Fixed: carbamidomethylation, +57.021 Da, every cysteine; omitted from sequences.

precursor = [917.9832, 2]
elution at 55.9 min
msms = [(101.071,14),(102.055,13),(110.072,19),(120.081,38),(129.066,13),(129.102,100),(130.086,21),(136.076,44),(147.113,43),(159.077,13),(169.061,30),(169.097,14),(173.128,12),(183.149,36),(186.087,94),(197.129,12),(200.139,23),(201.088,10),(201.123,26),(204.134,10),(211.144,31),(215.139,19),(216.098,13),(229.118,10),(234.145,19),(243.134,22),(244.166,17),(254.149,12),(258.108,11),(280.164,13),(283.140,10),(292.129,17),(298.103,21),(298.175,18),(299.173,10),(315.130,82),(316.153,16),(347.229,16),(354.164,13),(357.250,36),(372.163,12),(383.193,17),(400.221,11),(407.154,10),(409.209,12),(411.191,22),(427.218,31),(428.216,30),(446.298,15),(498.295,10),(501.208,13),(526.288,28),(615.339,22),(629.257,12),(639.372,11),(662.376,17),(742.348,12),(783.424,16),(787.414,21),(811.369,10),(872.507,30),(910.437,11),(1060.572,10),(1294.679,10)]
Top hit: GQELIYAGMPISEVLSK
Conf.: confident
Alternatives: nothing close
Mods: none | Molecular formula: C82H135N19O26S | Calculated monoisotopic mass: 1833.9546 Da | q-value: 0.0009 | Measured neutral mass: 1833.952 Da | Order taken from the database: G1-Q2, Y6-A7, G8-M9, P10-I11, S12-E13
Assignments: 129.102 (y1-H2O), 186.087 (b2), 315.130 (b3), 136.076 (Y immonium), 147.113 (y1), 427.218 (int(PISE)), 169.061 (b2-NH3), 872.507 (y8), 428.216 (b4), 526.288 (int(PISEV)), 411.191 (b4-NH3), 130.086 (y1-NH3), 298.103 (b3-NH3), 234.145 (y2), 298.175 (int(PIS)), 662.376 (y6), 292.129 (int(YAG)), 347.229 (y3), 446.298 (y4), 101.071 (Q immonium), 280.164 (int(PIS-H2O)), 102.055 (E immonium), 639.372 (int(PISEVL)), 400.221 (a4), 1060.572 (y10), 1294.679 (y12)

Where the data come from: The sample was sourced from Drosophila melanogaster. The study asks how Drosophila Neuroligin 2 (DNlg2) controls F-actin assembly at the neuromuscular junction. Mass spectrometry was used to find DNlg2-interacting proteins. One experiment used GFP-Trap pull-down of EGFP-tagged DNlg2 against a GFP-only control. The other used GST pull-downs of the extracellular and intracellular DNlg2 fragments incubated with adult fly head lysate. Conditions of this sample: extract: affinity pull-down. Digest: trypsin. MS/MS on Q Exactive, fragmentation by HCD.